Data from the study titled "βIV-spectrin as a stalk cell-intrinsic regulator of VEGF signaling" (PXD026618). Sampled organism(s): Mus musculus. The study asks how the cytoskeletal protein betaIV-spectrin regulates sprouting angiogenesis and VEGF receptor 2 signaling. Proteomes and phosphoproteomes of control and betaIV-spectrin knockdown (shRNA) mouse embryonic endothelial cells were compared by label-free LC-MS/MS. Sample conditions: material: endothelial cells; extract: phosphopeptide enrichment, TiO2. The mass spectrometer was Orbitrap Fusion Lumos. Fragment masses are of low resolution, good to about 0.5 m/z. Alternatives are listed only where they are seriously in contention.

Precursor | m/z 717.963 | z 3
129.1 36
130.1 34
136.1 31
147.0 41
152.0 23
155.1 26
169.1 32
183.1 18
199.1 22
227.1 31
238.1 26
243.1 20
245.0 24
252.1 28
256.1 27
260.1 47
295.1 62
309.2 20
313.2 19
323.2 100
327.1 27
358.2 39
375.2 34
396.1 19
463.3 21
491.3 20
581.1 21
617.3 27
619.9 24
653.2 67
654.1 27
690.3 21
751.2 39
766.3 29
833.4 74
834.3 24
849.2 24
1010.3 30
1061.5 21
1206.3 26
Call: RNDS(ph)S(ph)ELEDLSELEDLK
Probability: 0.99
Next best: nothing close
Modifications: phosphorylation on S4 and phosphorylation on S5; Monoisotopic mass: 2150.8658 Da; Backbone bonds with an ion: 9 of 16
Interpreted peaks: 147.0 [y1]; 260.1 [y2]; 375.2 [y3]; 617.3 [y5]; 309.2 [y5^2]; 833.4 [y7]; 1061.5 [y9]; 136.1 [b2^2]; 849.2 [b6]; 1206.3 [b9]; 751.2 [b6-H3PO4]; 129.1 [a1 or y1-H2O]; 243.1 [a2 or y2-NH3]; 358.2 [a3 or y3-NH3]; 834.3 [y7 13C]